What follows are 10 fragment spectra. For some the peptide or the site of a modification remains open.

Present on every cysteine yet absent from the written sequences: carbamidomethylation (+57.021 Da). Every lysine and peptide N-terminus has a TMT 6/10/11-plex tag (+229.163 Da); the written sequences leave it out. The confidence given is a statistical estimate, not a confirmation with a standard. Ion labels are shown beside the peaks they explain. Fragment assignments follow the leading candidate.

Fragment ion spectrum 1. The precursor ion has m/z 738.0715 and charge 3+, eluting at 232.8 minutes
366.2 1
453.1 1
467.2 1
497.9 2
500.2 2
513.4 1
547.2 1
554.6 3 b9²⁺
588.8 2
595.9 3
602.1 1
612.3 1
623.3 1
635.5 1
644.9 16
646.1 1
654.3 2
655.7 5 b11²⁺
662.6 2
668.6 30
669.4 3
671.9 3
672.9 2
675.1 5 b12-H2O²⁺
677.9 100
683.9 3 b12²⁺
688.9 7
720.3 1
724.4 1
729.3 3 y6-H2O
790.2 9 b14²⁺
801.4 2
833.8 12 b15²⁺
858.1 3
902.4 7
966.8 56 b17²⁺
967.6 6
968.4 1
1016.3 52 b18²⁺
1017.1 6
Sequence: ALVPAAELLDSGVISHEVY
Match probability: 0.80
Close rivals: none

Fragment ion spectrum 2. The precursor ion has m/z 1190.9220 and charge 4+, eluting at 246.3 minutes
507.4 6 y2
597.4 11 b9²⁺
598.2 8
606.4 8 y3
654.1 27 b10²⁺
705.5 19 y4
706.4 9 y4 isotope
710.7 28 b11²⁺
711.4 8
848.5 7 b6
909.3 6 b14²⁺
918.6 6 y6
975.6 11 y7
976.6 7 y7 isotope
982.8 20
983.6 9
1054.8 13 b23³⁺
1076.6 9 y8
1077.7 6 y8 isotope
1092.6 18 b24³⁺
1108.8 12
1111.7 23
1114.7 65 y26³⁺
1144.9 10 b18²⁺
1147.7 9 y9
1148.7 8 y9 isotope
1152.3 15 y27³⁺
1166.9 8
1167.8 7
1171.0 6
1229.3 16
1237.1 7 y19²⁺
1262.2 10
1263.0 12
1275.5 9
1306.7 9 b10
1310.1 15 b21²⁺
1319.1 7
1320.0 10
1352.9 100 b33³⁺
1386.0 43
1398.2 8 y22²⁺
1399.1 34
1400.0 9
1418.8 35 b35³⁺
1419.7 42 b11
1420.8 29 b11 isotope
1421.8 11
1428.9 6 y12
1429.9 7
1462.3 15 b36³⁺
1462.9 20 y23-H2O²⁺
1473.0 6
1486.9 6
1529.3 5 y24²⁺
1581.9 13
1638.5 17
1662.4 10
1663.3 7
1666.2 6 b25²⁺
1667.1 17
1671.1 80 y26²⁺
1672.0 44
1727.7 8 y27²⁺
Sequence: HEPVGVCGQIIPWN[Deamidated]FPLLMQAWKLGPALATGNVVVMK as its M+1 isotope
Match probability: 0.65
Close rivals: HEPVGVCGQIIPWNFPLLMQAWKLGPALATGNVVVMK as its M+2 isotope [0.15]; HEPVGVCGQIIPWNFPLLMQAWKLGPALATGN[Deamidated]VVVMK as its M+1 isotope [0.05]
Either deamidation, or the instrument picked a heavier isotope.

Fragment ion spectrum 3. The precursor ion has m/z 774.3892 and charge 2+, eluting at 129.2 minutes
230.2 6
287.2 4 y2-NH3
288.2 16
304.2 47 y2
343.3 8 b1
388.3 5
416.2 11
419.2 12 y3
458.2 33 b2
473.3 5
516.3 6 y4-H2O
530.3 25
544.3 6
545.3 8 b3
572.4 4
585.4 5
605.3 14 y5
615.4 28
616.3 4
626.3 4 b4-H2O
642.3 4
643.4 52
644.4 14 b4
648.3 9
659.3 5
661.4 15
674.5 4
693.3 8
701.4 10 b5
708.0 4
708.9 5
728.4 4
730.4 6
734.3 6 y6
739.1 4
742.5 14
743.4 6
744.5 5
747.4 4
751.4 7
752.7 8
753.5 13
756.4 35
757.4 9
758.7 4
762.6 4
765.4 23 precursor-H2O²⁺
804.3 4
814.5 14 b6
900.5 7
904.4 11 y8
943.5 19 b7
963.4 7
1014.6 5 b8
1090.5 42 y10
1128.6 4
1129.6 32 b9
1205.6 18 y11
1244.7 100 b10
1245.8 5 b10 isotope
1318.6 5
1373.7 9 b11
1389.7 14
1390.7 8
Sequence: LDSVGIEADDER
Match probability: 0.99
Close rivals: none
Modified residues: only the fixed ones | Theoretical neutral mass: 1546.7678 Da | Precursor error: -2.5 ppm | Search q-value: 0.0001

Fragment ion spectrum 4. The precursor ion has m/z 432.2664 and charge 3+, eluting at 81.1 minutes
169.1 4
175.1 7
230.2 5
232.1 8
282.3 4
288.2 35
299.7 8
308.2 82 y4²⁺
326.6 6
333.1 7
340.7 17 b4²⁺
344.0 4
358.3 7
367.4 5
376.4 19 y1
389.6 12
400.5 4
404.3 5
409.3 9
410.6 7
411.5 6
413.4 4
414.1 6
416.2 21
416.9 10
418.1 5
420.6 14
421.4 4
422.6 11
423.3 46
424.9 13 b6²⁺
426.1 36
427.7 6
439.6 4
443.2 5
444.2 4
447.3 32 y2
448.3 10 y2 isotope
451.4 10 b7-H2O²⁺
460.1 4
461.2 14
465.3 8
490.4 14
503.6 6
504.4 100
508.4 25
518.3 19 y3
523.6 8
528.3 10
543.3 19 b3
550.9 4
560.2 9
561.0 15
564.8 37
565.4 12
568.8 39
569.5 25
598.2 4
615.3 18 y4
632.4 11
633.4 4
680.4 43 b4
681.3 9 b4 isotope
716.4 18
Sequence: DVVHPAAK
Match probability: 0.99
Close rivals: none
Modified residues: only the fixed ones | Theoretical neutral mass: 1293.7811 Da | Precursor error: -2.8 ppm | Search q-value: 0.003

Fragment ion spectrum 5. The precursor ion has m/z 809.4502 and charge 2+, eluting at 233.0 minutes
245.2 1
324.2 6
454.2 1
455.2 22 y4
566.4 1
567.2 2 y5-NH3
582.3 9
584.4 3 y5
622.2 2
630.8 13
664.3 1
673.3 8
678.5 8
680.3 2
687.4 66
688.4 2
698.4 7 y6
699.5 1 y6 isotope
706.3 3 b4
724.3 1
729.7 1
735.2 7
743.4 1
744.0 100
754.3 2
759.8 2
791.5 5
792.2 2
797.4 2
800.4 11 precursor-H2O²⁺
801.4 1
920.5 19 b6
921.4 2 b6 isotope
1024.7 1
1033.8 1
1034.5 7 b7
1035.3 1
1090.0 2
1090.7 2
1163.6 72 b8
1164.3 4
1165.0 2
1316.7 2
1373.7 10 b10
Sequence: LM[Oxidation]TDTINEPILL
Match probability: 0.90
Close rivals: none
Modified residues: oxidation on M2 | Theoretical neutral mass: 1616.8898 Da | Precursor error: -2.4 ppm | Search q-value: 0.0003

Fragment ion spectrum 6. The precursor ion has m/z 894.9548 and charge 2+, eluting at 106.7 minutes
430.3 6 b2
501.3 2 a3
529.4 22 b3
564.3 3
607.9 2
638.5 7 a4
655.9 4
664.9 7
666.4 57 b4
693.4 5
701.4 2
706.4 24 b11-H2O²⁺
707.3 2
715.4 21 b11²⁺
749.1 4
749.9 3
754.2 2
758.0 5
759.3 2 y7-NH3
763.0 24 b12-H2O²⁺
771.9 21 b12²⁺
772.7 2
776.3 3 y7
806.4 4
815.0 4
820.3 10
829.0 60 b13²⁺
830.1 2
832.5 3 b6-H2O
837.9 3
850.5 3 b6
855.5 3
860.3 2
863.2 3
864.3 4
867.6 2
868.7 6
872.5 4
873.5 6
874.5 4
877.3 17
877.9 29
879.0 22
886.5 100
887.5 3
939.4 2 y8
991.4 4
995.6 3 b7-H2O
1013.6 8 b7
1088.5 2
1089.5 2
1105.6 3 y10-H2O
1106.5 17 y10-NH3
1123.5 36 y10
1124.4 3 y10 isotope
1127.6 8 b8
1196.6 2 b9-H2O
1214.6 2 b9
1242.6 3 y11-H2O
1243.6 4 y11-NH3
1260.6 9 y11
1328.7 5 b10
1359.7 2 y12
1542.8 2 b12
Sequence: SIVHPSYNSNTLNN
Match probability: 0.99
Close rivals: none
Modified residues: only the fixed ones | Theoretical neutral mass: 1787.9005 Da | Precursor error: -3.1 ppm | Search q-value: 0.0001

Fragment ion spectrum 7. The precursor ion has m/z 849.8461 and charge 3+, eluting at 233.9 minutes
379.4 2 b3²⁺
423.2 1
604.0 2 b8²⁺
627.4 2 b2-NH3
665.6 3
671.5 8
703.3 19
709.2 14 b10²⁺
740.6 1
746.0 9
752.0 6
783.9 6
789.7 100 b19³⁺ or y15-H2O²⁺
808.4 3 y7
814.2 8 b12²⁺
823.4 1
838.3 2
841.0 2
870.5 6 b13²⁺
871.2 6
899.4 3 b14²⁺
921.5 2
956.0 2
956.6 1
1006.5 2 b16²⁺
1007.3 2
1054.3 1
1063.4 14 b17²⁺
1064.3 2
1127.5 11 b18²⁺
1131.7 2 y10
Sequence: GKLPPGPTPLPIIGNTLQIY
Match probability: 0.99
Close rivals: none
Modified residues: only the fixed ones | Theoretical neutral mass: 2546.5242 Da | Precursor error: -3.0 ppm | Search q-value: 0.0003

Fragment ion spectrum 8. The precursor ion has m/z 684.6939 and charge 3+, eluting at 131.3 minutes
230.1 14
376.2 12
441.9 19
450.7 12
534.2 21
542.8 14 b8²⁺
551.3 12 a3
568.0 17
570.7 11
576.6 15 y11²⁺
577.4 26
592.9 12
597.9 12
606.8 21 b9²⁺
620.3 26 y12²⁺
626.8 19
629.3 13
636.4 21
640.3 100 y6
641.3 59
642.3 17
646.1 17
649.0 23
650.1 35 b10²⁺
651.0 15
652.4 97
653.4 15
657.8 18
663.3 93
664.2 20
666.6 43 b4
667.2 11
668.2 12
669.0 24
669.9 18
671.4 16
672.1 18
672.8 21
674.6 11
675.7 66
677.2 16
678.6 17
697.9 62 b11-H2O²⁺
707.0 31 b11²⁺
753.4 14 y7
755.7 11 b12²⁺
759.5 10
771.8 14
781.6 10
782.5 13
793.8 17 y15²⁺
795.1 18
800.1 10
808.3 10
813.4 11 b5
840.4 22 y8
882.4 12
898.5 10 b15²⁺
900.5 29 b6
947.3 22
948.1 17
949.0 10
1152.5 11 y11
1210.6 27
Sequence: VHLSFSPSQSLPASQTH
Match probability: 0.99
Close rivals: none
Modified residues: only the fixed ones | Theoretical neutral mass: 2051.0639 Da | Precursor error: -2.0 ppm | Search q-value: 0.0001

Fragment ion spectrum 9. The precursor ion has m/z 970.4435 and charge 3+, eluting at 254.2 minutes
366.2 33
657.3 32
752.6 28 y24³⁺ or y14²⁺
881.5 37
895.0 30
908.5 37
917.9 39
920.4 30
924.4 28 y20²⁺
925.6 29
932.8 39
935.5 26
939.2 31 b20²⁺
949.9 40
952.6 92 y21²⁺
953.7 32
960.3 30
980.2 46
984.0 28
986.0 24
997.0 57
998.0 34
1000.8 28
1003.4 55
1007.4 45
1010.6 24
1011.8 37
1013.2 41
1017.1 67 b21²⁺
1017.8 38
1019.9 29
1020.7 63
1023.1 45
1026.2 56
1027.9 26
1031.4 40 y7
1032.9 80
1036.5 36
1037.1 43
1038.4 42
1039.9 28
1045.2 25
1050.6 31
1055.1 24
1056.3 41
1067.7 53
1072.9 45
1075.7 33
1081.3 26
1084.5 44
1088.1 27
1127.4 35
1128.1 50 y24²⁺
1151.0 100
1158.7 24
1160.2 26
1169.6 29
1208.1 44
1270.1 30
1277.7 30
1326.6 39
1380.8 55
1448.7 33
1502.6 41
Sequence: YEMTYSGGGGGGGGGGGGTSRMYYSRR as its M+2 isotope
Match probability: 0.75
Close rivals: none

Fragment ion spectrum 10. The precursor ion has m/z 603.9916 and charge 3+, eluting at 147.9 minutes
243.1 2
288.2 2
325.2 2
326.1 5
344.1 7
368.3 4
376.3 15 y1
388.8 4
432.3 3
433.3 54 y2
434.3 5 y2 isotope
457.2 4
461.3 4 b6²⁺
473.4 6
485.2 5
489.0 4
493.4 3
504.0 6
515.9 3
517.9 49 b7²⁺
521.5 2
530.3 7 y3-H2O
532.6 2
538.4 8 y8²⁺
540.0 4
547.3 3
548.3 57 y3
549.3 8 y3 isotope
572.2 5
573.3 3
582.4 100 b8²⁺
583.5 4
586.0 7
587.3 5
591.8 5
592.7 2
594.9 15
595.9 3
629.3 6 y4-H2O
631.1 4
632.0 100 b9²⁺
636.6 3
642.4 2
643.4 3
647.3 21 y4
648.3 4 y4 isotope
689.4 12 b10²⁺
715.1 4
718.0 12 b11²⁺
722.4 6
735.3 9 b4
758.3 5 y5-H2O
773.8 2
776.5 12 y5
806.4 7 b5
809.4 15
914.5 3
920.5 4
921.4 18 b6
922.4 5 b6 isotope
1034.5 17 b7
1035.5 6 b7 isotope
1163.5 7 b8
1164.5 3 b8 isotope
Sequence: ENYVADIEVDGK
Match probability: 0.99
Close rivals: none
Modified residues: only the fixed ones | Theoretical neutral mass: 1808.9562 Da | Precursor error: -1.8 ppm | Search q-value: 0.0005

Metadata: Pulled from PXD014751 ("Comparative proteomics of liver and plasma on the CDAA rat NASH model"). Sample species: Rattus norvegicus. Sample conditions: strain: Han Wistar (RjHan:WI); time: 12 weeks on diet; diet: CDAA and CSAA animals mixed in one TMT plex. Protease used: trypsin. The measurements used Orbitrap Fusion Lumos as the mass spectrometer and CID for fragmentation. The fragment scans are low resolution (about ±0.5 m/z).